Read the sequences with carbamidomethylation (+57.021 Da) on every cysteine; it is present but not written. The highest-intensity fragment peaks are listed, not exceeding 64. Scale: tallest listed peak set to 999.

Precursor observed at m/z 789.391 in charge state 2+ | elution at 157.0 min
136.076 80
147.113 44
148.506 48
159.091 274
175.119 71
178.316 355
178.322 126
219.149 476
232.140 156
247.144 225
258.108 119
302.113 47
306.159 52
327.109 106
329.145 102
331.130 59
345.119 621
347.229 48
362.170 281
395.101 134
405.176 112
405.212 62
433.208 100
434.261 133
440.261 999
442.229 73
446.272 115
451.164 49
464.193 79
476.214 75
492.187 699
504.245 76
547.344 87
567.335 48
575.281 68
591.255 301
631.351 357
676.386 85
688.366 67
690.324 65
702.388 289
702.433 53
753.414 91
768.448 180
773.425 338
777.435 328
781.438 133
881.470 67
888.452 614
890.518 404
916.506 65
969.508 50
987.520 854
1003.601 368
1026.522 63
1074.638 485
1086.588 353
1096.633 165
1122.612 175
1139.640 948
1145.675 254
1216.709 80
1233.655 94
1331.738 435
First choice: [+43.0058]-DWFVVDAAGQTLGR
Posterior probability: 80%
Neutral mass: 1576.767 Da
Explained peaks: y10 = 987.520; b3 = 492.187; b2 = 345.119; y9 = 888.452; y6 = 631.351; y11 = 1086.588; y8 = 773.425; b4 = 591.255; y7 = 702.388; imm. W = 159.091; y2 = 232.140; internal-DAA = 258.108; y4 = 446.272; b2-H2O = 327.109; y12 = 1233.655; a3 = 464.193; y1 = 175.119; b5 = 690.324; y10-H2O = 969.508

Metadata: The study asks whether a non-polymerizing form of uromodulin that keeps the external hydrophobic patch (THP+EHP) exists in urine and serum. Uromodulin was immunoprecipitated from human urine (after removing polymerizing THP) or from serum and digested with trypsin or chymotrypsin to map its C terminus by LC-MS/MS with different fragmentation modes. Sample conditions: organism: Homo sapiens; method: Orbitrap Fusion Lumos, trypsin digest, EThcD. Protease for the digest: trypsin. Peptides were fragmented with HCD.